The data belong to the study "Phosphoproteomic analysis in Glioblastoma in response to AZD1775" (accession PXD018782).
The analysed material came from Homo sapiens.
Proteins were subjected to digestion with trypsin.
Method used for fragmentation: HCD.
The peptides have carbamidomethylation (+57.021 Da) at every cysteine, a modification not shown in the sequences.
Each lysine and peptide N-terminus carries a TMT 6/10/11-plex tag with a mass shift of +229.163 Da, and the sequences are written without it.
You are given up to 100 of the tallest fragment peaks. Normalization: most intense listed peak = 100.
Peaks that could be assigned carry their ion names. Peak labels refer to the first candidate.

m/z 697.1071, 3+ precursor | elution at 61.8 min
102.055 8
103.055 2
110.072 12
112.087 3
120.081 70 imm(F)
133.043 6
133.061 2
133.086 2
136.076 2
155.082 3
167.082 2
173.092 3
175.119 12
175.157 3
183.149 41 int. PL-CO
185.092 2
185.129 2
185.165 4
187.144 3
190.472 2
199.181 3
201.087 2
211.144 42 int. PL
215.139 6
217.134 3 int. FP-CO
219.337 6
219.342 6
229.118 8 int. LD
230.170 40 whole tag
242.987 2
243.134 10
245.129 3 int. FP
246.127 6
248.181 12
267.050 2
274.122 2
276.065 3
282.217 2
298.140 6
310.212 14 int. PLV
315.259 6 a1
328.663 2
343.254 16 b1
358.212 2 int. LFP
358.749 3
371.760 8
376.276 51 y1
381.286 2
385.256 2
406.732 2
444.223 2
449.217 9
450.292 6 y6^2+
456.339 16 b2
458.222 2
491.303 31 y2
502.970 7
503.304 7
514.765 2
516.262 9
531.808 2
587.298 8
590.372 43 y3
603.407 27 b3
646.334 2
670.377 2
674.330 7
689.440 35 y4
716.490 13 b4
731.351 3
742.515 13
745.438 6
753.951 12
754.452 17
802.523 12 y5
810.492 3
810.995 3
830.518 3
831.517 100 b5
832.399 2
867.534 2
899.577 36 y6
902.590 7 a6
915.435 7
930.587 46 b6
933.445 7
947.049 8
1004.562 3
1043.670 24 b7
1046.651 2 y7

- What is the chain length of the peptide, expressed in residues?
  The peptide has 14 residues.

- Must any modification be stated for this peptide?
  No modifications to list.

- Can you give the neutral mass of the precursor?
  M = (m/z − 1.00728) × 3 = 2088.299 Da.

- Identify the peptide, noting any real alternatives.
  ILFLDVLFPLVVDK (99%)